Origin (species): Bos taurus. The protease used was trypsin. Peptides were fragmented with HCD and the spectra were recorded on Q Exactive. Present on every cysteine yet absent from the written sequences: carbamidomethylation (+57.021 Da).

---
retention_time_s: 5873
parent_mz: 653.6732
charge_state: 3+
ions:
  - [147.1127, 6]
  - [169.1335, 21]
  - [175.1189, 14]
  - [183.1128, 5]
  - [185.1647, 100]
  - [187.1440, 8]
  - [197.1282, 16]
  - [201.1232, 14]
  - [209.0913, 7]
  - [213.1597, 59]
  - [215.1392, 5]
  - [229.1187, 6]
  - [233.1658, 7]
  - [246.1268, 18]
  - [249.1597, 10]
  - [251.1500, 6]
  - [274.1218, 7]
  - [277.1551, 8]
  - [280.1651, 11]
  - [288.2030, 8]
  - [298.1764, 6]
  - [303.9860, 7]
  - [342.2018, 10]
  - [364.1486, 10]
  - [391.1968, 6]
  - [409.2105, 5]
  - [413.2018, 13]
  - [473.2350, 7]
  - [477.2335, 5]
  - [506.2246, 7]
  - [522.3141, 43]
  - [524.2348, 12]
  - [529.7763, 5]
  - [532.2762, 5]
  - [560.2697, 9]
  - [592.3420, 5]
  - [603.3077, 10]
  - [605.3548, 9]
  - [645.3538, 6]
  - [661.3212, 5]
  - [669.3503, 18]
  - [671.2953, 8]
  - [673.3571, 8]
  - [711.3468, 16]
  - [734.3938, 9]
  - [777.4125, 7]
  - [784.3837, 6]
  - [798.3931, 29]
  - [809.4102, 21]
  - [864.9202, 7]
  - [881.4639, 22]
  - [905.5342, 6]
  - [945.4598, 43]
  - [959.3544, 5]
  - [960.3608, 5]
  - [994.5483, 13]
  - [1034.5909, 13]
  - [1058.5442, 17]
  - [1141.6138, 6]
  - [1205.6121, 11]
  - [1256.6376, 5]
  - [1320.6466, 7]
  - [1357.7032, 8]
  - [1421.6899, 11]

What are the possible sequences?
LVEPVTDFLFEM(+15.99)PHIR (99%)

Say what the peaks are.
- PV-CO internal, 169.1335
- y1, 175.1189
- VT-H2O internal, 183.1128
- a2, 185.1647
- PV internal, 197.1282
- VT internal, 201.1232
- b2, 213.1597
- VE internal, 229.1187
- HI internal, 251.1500
- PVT-H2O internal, 280.1651
- y2, 288.2030
- PVT internal, 298.1764
- b3, 342.2018
- TDF internal, 364.1486
- PVTD internal, 413.2018
- y7²⁺, 473.2350
- TDFL internal, 477.2335
- y4, 522.3141
- y8²⁺, 529.7763
- PVTDF internal, 560.2697
- y9²⁺, 603.3077
- y5-CH4SO, 605.3548
- y5, 669.3503
- PVTDFL internal, 673.3571
- y11²⁺, 711.3468
- y6-CH4SO, 734.3938
- y13-CH4SO²⁺, 777.4125
- y6, 798.3931
- y13²⁺, 809.4102
- y14-H2O²⁺, 864.9202
- y7-CH4SO, 881.4639
- y7, 945.4598
- y8-CH4SO, 994.5483
- y8, 1058.5442
- y9-CH4SO, 1141.6138
- y9, 1205.6121
- y10-CH4SO, 1256.6376
- y10, 1320.6466
- y11, 1421.6899

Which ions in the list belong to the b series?
b2 and b3.